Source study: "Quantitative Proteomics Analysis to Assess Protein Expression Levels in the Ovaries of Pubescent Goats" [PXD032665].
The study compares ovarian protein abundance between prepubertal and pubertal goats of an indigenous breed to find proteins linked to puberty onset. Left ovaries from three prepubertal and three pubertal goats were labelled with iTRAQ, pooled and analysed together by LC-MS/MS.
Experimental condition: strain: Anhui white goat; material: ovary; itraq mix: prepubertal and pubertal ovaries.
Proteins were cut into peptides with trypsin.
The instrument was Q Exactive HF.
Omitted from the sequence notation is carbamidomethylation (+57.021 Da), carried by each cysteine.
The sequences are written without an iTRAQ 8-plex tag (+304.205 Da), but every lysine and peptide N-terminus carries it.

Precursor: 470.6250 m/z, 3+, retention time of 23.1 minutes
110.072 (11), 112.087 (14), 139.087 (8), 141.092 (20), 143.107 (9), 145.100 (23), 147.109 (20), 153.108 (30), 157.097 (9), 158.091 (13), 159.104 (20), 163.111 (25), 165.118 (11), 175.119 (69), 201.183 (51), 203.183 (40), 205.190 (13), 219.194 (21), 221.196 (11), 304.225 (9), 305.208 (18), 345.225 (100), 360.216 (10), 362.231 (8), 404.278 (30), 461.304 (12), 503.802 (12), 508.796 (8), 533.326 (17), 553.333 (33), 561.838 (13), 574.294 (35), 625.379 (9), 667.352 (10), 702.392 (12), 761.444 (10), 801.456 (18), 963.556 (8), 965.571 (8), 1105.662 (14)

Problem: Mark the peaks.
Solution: 112.09 is imm R-NH3, 158.09 is y1-NH3, 175.12 is y1, 345.23 is y3, 404.28 is b1, 503.80 is y7++, 533.33 is b5++, 553.33 is b6-NH3++, 561.84 is b6++, 574.29 is y6, 1105.66 is b6-NH3

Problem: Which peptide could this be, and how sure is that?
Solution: VKGGDGIR
Posterior probability: 0.99
Alternative assignments: -

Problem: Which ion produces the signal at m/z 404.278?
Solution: The peak at m/z 404.278 belongs to b1, i.e. the first residue (V), charge 1+.